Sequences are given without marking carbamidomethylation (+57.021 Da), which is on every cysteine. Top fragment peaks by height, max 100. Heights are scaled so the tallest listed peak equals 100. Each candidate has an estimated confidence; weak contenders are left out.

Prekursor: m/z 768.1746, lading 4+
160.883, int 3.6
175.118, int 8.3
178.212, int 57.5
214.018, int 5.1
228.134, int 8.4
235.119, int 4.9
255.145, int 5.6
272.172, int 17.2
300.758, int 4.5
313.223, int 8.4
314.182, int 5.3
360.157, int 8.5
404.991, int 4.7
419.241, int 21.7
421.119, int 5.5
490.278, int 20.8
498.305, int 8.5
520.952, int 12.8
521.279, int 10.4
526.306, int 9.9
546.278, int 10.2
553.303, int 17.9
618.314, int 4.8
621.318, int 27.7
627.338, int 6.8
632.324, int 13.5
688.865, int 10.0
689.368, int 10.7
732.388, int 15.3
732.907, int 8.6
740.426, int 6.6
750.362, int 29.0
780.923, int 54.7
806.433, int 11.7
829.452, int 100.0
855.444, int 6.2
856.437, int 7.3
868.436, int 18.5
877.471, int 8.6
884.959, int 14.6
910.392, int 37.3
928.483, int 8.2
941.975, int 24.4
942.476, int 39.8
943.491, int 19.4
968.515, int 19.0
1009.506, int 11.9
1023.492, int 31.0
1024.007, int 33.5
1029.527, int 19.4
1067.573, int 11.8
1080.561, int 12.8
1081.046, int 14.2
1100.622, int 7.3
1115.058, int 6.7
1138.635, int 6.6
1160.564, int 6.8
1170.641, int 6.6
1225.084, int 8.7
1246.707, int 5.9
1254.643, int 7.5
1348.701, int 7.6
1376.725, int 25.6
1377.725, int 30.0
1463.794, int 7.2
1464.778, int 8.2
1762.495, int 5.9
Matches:
* LGGIGQFLAK[GG]AIEPPPLDAVIEAEHTLR (highly likely)
Mods: a diglycine remnant of ubiquitin on K10
Formula: C139H225N37O41
Theoretical neutral mass: 3068.6659 Da
Precursor error: +1.1 ppm
Explained intensity: 32%
Cleavages seen: 12 of 27
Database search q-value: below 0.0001
Taxon: Homo sapiens
Observed mass: 3068.669 Da
Annotated peaks: y(1) = 175.118; b(3) = 228.134; y(4)-17(2+) = 255.145; a(6) = 498.305; y(14)(3+) = 520.952; b(6) = 526.306; y(15)(3+) = 553.303; y(11)-18(2+) = 618.314; y(11)(2+) = 627.338; y(13)(2+) = 732.388; y(14)(2+) = 780.923; y(15)(2+) = 829.452; y(7) = 855.444; y(16)-18(2+) = 884.959; y(8) = 968.515; y(9) = 1067.573; y(10) = 1138.635; b(11) = 1170.641; y(12)-18 = 1348.701; y(13) = 1463.794

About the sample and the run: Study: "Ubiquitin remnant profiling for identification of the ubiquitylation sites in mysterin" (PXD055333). Source species: Homo sapiens. Digestion enzyme: trypsin. Instrument used: Orbitrap Fusion Lumos. Fragmentation used: HCD.